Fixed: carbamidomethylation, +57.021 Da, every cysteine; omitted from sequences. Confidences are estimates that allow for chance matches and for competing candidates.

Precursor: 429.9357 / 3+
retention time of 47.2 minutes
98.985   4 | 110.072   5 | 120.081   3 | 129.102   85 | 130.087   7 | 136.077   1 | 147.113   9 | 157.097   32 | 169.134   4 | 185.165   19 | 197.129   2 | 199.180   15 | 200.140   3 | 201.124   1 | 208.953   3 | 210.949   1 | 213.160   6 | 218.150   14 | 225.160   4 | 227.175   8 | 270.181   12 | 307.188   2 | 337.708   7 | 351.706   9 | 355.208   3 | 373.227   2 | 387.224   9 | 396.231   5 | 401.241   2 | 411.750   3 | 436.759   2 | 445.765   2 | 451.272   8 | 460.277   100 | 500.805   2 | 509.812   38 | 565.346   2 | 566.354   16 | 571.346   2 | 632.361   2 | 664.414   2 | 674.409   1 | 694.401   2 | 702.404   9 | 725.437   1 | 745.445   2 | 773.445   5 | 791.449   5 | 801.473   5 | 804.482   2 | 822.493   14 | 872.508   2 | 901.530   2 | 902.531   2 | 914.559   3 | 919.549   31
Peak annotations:
y8^2 460.277
a1 129.102
y9^2 509.812
b1 157.097
y8 919.549
internal LV-CO 185.165
y10^2 566.354
y2 218.150
y7 822.493
b2 270.181
internal PPRTIH 702.404
y1 147.113
y1-NH3 130.087
internal LV 213.160
immonium H 110.072
internal VP-CO 169.134
y7^2 411.750
y2-H2O 200.140
y3 355.208
y8-H2O 13C 902.531
internal VP 197.129
y8-H2O 901.530
y9-H2O^2 500.805
internal PPRTI 565.346
y8^3 307.188
b10^2 571.346
y7-H2O 804.482
y6 725.437
y2-NH3 201.124
Assignment: (+43.01)-ILVPPRTIHAK
Est. probability: 99%
Competing matches: none
Chemical formula: C59H102N18O14 | Error: +2.3 ppm | Matched intensity: 79% | Taxon: Homo sapiens | Precursor neutral mass: 1286.785 Da | Stretches of unproven order: R6-I8

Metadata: The sample analysed here came from Homo sapiens. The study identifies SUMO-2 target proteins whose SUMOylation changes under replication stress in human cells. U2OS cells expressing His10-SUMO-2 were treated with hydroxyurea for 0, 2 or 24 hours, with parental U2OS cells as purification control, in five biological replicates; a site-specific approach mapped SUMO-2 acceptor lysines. Experimental condition: strain: U2OS; treatment: untreated; time: 0 h; extract: His10-SUMO-2 conjugate purification (denaturing). The proteins were cleaved with trypsin. Fragmentation was carried out by HCD.